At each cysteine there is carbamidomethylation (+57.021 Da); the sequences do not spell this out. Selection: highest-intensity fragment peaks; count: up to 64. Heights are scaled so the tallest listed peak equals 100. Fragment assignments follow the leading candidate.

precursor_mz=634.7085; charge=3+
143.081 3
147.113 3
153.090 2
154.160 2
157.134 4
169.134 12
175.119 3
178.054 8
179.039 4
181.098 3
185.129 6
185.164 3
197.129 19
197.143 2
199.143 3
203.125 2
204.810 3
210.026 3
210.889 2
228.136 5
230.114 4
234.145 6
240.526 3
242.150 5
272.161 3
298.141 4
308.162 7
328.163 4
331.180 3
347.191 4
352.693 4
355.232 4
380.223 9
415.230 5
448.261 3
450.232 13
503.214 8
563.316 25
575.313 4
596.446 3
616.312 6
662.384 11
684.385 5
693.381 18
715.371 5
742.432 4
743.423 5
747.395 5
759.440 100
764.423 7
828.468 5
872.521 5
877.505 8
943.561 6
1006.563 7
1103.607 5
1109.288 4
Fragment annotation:
mz,ion
143.081,b2
157.134,AL-CO internal
169.134,PV-CO internal
175.119,y1
185.129,AL internal
197.129,PV internal
199.143,VV internal
230.114,b3
272.161,LSA internal
380.223,y7++
450.232,y4
563.316,y5
575.313,b6
662.384,y6
759.440,y7
828.468,b9-H2O
872.521,y8
943.561,y9
Putative IDs:
- AASFVVLSALAIPVISTSR - very high
Modified residues: none | Chemical formula: C87H148N22O25 | Calculated mass: 1901.0986 Da | Mass error: +2.7 ppm | Bond coverage: 10 of 18 | Neutral mass: 1901.104 Da

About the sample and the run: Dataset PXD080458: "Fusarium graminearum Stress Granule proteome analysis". Species sampled: Fusarium graminearum. Recorded for this sample: extract: stress granule-enriched fraction. Peptides were generated by digestion with trypsin. Mass spectrometer used: Q Exactive.